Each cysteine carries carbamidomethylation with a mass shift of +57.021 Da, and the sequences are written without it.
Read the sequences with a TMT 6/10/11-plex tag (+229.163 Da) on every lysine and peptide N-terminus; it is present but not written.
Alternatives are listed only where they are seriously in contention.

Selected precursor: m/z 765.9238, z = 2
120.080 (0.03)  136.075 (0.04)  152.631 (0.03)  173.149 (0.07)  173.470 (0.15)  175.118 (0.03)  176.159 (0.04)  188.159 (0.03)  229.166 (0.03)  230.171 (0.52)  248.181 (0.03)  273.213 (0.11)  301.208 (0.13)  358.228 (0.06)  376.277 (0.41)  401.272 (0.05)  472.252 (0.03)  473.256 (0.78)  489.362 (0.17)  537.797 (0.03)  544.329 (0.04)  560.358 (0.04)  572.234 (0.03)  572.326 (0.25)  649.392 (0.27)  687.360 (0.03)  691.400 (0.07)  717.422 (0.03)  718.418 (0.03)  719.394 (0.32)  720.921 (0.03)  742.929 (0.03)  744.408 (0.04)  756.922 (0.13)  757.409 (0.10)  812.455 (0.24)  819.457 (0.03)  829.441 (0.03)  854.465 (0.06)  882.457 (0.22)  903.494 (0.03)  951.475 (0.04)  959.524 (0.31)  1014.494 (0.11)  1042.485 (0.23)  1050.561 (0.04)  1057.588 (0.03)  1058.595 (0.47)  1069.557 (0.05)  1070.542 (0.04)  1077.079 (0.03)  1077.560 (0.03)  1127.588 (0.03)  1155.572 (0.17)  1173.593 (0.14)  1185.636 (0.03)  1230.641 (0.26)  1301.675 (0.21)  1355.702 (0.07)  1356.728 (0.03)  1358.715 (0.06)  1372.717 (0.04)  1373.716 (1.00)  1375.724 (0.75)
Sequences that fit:
  AGDVFYCLK (confidence 99%)
Modified residues: only the fixed ones; Chemical formula: C65[13C]8H113N13[15N]2O18S; Theoretical neutral mass: 1529.8318 Da; Precursor error: +0.8 ppm; Matched intensity: 61%; Cleavages seen: 8 of 8; Order not shown by the fragments: none
Ion assignments: 473.256 b3; 230.171 whole tag; 1058.595 y6; 376.277 y1; 719.394 b5; 959.524 y5; 649.392 y3; 1230.641 y8; 572.326 b4; 812.455 y4; 1042.485 b7; 882.457 b6; 489.362 y2; 1155.572 b8; 756.922 p-H2O(2+); 301.208 b1; 273.213 a1; 1014.494 a7; 757.409 p-NH3(2+); 691.400 a5; 854.465 a6; 358.228 b2; 136.075 Y immonium; 544.329 a4; 120.080 F immonium

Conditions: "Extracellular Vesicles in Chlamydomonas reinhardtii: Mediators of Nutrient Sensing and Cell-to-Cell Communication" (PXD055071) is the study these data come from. The sample was prepared from Chlamydomonas reinhardtii. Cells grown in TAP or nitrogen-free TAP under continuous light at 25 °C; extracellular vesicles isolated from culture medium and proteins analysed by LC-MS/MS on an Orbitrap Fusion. Experimental condition: material: extracellular vesicles from culture medium. The digesting enzyme was trypsin. Acquisition details: instrument Orbitrap Fusion, fragmentation HCD.